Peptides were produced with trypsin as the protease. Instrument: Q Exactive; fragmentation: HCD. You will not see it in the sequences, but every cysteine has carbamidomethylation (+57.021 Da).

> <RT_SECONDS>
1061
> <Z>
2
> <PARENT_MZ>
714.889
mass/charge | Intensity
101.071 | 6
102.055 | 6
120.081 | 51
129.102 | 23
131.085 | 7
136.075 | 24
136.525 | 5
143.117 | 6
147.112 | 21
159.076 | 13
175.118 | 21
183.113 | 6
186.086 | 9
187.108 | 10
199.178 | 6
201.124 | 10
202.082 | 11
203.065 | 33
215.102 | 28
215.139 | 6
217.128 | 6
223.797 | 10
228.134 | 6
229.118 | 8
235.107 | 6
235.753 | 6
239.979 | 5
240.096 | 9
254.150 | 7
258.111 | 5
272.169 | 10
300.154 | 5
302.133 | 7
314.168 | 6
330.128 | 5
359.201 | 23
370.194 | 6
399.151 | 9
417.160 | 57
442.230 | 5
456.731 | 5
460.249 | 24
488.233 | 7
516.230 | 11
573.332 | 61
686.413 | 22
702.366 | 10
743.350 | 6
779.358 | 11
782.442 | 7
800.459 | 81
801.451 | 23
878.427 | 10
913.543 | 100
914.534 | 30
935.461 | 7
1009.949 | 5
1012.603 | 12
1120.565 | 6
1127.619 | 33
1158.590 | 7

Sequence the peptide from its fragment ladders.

Precursor record: m/z 714.889 | charge 2+ | neutral mass 1427.763 Da.

y ladder (C-terminus first), start = water + proton (19.018):
y1 175.118: +156.100 = R
y2 272.169: +97.051 = P
y3 359.201: +87.032 = S
y4 460.249: +101.048 = T
y5 573.332: +113.083 = L/I
y6 686.413: +113.081 = L/I
y7 800.459: +114.046 = N
y8 913.543: +113.084 = L/I
y9 1012.603: +99.060 = V
Final y -> MH+: 416.17 = an unresolved gap

The b ladder begins at 1.007 (a proton) and is read from the N-terminus:
b2 203.065: +202.058 = a gap, perhaps A + M, or D + S
b3 302.133: +99.068 = V
b4 417.160: +115.027 = D
b5 516.230: +99.070 = V
b7 743.350: +227.120 = a gap, perhaps A + R, or L/I + N, or Q + V

The steps fix <gap 202.058>VDVLNLLTSPR, where a mass stands for residues that they leave open. L = Leu or Ile.

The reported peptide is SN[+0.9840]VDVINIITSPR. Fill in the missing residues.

SN[+0.9840] weighs 202.059, for the gap of 202.058.
The peptide's calculated mass is 1427.762 Da.

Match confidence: 98%
Peak annotations: 175.118 is y1, 187.108 is int N[+0.9840]V-CO, 203.065 is b2, 215.102 is int N[+0.9840]V, 215.139 is int IT, 228.134 is int IN, 272.169 is y2, 302.133 is b3, 314.168 is int VDV, 330.128 is int N[+0.9840]VD, 359.201 is y3, 399.151 is b4-H2O, 417.160 is b4, 442.230 is int DVIN, 460.249 is y4, 488.233 is a5, 516.230 is b5, 573.332 is y5, 686.413 is y6, 743.350 is b7, 782.442 is y7-H2O, 800.459 is y7, 913.543 is y8, 1012.603 is y9